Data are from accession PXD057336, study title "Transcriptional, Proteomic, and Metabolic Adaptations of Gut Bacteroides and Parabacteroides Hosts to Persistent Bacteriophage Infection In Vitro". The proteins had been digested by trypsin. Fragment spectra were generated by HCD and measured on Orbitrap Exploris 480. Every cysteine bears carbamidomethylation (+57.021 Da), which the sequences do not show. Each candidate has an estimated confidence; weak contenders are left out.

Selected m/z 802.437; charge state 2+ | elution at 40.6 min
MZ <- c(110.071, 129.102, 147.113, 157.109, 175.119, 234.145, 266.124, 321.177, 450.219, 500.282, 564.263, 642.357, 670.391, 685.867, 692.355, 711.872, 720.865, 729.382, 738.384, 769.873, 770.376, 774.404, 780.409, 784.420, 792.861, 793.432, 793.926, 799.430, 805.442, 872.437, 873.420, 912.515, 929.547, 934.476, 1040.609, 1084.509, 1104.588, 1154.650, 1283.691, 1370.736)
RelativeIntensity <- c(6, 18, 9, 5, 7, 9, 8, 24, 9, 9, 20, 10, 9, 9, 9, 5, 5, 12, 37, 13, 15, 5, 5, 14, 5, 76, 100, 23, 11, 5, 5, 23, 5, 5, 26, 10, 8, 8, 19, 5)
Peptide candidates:
1) RLTEGIELKNESSK: almost certain
PTMs: none; Monoisotopic mass: 1602.8577 Da; Explained intensity: 75%; Bonds covered: 9 of 13; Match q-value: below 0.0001; Source protein: Thiamine-monophosphate kinase (thiL, A0A412XRZ4); Organism: Bacteroides intestinalis; Observed mass: 1602.859 Da; Order not shown by the fragments: R1-E4, G5-I6
Explained peaks: 147.113 [y1], 234.145 [y2], 321.177 [y3], 450.219 [y4], 564.263 [y5], 692.355 [y6], 805.442 [y7], 934.476 [y8], 1104.588 [y10], 500.282 [b4], 670.391 [b6], 799.430 [b7], 912.515 [b8], 1040.609 [b9], 1154.650 [b10], 1283.691 [b11], 642.357 [b11 2+], 1370.736 [b12], 685.867 [b12 2+], 729.382 [b13 2+], 129.102 [y1-H2O], 720.865 [b13-NH3 2+], 793.432 [precursor-H2O 2+], 793.926 [precursor-NH3 2+]